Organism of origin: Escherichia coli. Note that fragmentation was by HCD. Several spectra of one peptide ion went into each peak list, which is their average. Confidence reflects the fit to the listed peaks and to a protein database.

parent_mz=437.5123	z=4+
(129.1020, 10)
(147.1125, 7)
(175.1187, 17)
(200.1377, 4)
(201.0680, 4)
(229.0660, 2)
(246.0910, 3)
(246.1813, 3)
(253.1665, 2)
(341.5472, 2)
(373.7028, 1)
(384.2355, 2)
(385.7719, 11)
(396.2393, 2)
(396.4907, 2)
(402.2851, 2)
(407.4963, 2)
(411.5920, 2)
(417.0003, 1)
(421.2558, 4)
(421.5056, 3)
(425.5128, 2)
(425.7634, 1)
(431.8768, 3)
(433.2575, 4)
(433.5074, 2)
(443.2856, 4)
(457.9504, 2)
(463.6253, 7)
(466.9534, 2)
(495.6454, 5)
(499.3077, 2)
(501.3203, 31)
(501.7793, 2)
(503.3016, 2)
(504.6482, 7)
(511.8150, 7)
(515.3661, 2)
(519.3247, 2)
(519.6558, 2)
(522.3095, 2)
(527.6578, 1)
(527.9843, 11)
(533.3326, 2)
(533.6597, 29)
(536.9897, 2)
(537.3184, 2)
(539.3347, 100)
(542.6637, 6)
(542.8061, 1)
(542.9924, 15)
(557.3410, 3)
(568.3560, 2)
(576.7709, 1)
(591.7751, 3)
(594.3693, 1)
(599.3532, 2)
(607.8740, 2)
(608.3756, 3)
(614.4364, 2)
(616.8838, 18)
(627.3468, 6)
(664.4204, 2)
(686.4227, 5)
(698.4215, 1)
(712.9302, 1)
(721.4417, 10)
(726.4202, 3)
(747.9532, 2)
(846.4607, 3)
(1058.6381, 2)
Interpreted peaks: [(175.1187, "y1"), (229.0660, "b2-NH3"), (246.0910, "b2"), (341.5472, "y8 3+"), (384.2355, "internal-NIR"), (385.7719, "y6 2+"), (402.2851, "y3"), (411.5920, "y10 3+"), (433.2575, "precursor-NH3 4+"), (433.5074, "precursor-NH3 4+ M+1"), (443.2856, "y7 2+"), (463.6253, "y11 3+"), (501.3203, "y12 3+"), (503.3016, "y8-NH3 2+"), (511.8150, "y8 2+"), (515.3661, "y4"), (539.3347, "y13 3+"), (568.3560, "y9 2+"), (607.8740, "y10-H2O 2+"), (608.3756, "y10-NH3 2+"), (614.4364, "y5"), (616.8838, "y10 2+"), (686.4227, "y11-NH3 2+")]
First choice: MNIRPLHDRVIVKR
Certainty: 0.99
Next best: n/a
Chemical formula: C76H135N27O18S
Matched intensity: 55%
Backbone bonds with an ion: 12 of 13
Protein match: Co-chaperonin GroES (groES, P0A6F9)
Position in protein: 1-14
Species: Escherichia coli
Residues the ladder does not order: V12-K13